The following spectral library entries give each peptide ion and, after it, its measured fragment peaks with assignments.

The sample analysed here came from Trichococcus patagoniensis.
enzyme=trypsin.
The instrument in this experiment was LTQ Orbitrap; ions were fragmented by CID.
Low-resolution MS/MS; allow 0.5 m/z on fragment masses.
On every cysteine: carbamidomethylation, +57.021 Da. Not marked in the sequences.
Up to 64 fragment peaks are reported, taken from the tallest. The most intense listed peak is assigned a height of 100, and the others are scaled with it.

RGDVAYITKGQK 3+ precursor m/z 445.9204
```
136.21;6%
281.06;7%
284.10;3%
297.37;3%
298.21;5%
324.80;7%
329.11;7%
332.08;8% = y3
337.68;5% = y6^2
338.44;8%
339.32;3%
347.41;5%
377.86;2%
378.61;2%
382.75;7%
407.68;4%
410.39;3%
411.96;4%
413.70;2%
419.18;7% = y7^2
419.92;3%
424.17;3%
424.91;4%
426.75;4%
428.03;18% = b4
428.83;28%
430.41;3%
432.99;4%
434.11;4%
436.35;12%
437.99;2%
438.68;2% = b8^2
439.77;4%
460.25;3% = y4
467.16;16%
498.65;6%
499.31;39% = b5
500.27;3% = b5 iso1
503.51;4%
504.28;23% = y9^2
509.47;3%
510.10;100%
511.45;4%
542.68;5%
543.42;16%
544.31;4%
545.45;2%
557.85;3%
561.27;30% = y5
562.21;5% = y5 iso1
577.71;3%
582.62;3%
586.69;2%
595.28;14% = b11^2
604.54;13%
655.96;3%
662.12;46% = b6
663.25;10% = b6 iso1
674.26;15% = y6
675.28;2% = y6 iso1
694.19;4%
775.25;12% = b7
837.29;4% = y7
876.12;3%
```
Match confidence: confident, 99%

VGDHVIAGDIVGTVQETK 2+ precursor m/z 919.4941
```
359.16;4%
377.26;3%
409.07;12% = b4
480.05;11% = a5
490.14;3% = b5-H2O
505.23;5% = y4
507.97;27% = b5
593.03;10% = a6
603.19;4% = b6-H2O
604.08;9% = y5
621.19;36% = b6
659.97;3%
664.22;6% = a7
674.69;4%
691.81;11%
692.43;37% = b7
693.24;3% = b7 iso1
705.30;7% = y6
744.15;3% = y7-H2O
748.96;4% = b8
749.62;4%
762.12;23% = y7
762.94;7% = y7 iso1
783.84;15% = y15^2
819.06;3%
837.45;3%
841.36;3% = y16^2
843.13;2% = y8-H2O
846.05;6%
861.39;28% = y8
864.16;21% = b9
865.31;3% = b9 iso1
878.32;3%
888.42;5%
901.45;9%
910.38;16% = prec-H2O^2
958.81;2%
959.50;3%
974.24;24% = y9
977.31;28% = b10
978.17;5% = b10 iso1
1058.08;4%
1076.34;52% = b11
1089.29;12% = y10
1090.13;4% = y10 iso1
1128.43;7% = y11-H2O
1133.26;4% = b12
1146.26;56% = y11
1147.18;8% = y11 iso1
1199.32;7% = y12-H2O
1216.74;22%
1217.40;55% = y12
1218.27;6% = y12 iso1
1234.42;12% = b13
1277.66;3%
1315.33;12% = b14-H2O
1319.70;3%
1330.40;100% = y13
1331.40;9% = y13 iso1
1333.30;16% = b14
1429.37;23% = y14
1461.43;13% = b15
1462.45;3% = b15 iso1
1590.61;12% = b16
```
Match confidence: confident, 99%

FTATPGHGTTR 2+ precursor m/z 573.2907
```
175.43;2%
176.17;3%
220.97;5% = a2
249.03;4% = b2
286.05;2%
304.77;3%
363.09;9% = y7^2
375.80;2%
402.92;9% = b4-H2O
403.59;2%
413.17;4%
413.82;5%
420.88;5%
434.23;3% = y4
440.15;24% = y9-H2O^2
449.32;11% = y9^2
480.64;7%
481.50;3%
486.59;3%
499.61;3%
500.25;2%
516.16;8%
518.81;3%
519.94;3%
527.25;3%
533.48;3%
535.07;2%
536.97;2%
542.08;7%
545.53;2%
547.01;2%
551.25;7%
553.92;3%
554.67;4%
555.33;26%
557.99;4%
560.76;5%
564.07;100% = prec-H2O^2
564.93;8%
566.09;2%
600.42;3%
617.70;2%
622.05;5%
625.73;2%
627.95;3%
629.27;10%
630.46;4%
639.98;2%
661.03;2%
725.33;74% = y7
726.45;6% = y7 iso1
758.48;4%
759.42;2%
813.86;3%
825.99;6%
841.41;5%
842.45;4%
897.42;12% = y9
898.63;2%
901.39;4%
913.46;3%
960.50;3%
969.28;3%
970.43;3%
```
Match confidence: confident, 99%

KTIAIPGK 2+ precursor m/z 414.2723
```
129.04;26% = y1-H2O
130.09;3%
146.94;4% = y1
175.21;3%
186.00;3% = y2-H2O
201.93;5% = a2
204.32;2%
212.04;3% = b2-H2O
213.03;3%
228.04;3%
230.07;14% = b2
281.40;3%
283.23;5%
286.10;2%
289.14;4%
301.12;39% = y3
304.13;11%
314.88;7%
341.97;5%
343.06;4%
352.00;9%
360.76;2%
369.50;3%
370.27;27%
374.67;3%
377.96;3%
385.78;3%
386.52;3%
391.11;3%
392.32;18%
393.26;3%
395.87;16%
396.53;12%
397.23;6%
398.73;4%
401.74;3%
405.05;100% = prec-H2O^2
405.74;79%
406.67;3%
408.06;3%
462.61;47%
466.34;3%
467.34;14%
475.33;5%
476.32;3%
482.03;8%
485.14;12% = y5
494.04;3%
504.73;7%
507.33;31%
508.41;5%
509.41;7%
519.04;12%
527.11;37% = b5
546.38;2%
564.37;2%
579.12;7%
580.15;5%
598.14;35% = y6
633.95;4%
663.41;3%
681.26;16% = b7
699.12;96% = y7
709.33;7%
```
Match confidence: confident, 99%